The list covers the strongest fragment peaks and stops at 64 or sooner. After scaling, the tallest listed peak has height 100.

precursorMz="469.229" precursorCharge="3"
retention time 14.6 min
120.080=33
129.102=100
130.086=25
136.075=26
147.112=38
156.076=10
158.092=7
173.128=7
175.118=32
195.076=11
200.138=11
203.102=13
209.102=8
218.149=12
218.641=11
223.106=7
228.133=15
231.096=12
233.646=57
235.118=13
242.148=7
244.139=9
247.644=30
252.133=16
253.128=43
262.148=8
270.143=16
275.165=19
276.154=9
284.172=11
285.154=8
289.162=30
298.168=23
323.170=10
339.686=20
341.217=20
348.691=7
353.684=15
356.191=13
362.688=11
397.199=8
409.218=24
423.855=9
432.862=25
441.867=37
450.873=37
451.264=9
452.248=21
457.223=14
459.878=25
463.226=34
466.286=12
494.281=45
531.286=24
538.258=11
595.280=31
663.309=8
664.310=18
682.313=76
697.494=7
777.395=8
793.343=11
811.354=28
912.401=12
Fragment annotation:
m/z 120.080: imm F
m/z 158.092: y1-NH3+
m/z 175.118: y1+
m/z 244.139: y2-H2O+
m/z 247.644: b4++
m/z 262.148: y2+
m/z 289.162: b5-H2O++
m/z 298.168: b5++
m/z 353.684: b6-H2O++
m/z 362.688: b6++
m/z 397.199: b7-H2O++
m/z 409.218: y3+
m/z 463.226: p-H2O+++
m/z 466.286: a4+
m/z 494.281: b4+
m/z 538.258: y4+
m/z 595.280: y5+
m/z 682.313: y6+
m/z 793.343: y7-H2O+
m/z 811.354: y7+
m/z 912.401: y8+
Sequences that fit: {"ARLH[+15.9949]TESGEFSR": 0.60, "other": 0.40}
Neutral mass: 1404.665 Da

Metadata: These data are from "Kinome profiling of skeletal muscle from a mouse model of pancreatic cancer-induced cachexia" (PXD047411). Derived from Mus musculus. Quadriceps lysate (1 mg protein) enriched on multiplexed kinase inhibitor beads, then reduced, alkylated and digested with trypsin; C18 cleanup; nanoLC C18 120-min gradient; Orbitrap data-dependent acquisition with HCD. Enzyme used for proteolysis: trypsin. How were the spectra acquired? On Q Exactive HF, using HCD.